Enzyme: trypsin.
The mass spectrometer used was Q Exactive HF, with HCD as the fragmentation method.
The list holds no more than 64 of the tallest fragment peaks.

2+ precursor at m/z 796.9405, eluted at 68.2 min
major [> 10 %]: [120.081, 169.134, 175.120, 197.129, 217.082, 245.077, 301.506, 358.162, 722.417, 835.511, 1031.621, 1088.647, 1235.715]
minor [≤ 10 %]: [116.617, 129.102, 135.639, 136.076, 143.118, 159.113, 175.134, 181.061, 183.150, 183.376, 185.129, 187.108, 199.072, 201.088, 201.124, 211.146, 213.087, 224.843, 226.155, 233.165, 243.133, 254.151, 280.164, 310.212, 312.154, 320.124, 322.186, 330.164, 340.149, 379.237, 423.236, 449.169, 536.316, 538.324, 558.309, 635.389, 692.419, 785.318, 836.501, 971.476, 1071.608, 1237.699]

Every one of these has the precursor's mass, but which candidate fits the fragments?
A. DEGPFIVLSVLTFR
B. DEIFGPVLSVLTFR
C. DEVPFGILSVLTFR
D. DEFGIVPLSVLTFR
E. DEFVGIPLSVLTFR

DEIFGPVLSVLTFR (B). Tally of matched b and y ions: 8 for A, 12 for B, 8 for C, 10 for D and 8 for E.

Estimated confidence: 99%
Fragment ions:
  120.08 imm F
  159.11 internal SV-CO
  169.13 internal PV-CO
  175.12 y1
  187.11 internal SV
  197.13 internal PV
  201.12 internal LS
  217.08 a2
  243.13 internal EI
  245.08 b2
  254.15 internal GPV
  310.21 internal PVL
  322.19 y2
  330.16 a3
  340.15 b3-H2O
  358.16 b3
  423.24 y3
  536.32 y4
  635.39 y5
  722.42 y6
  835.51 y7
  1031.62 y9
  1071.61 y10-NH3
  1088.65 y10
  1235.72 y11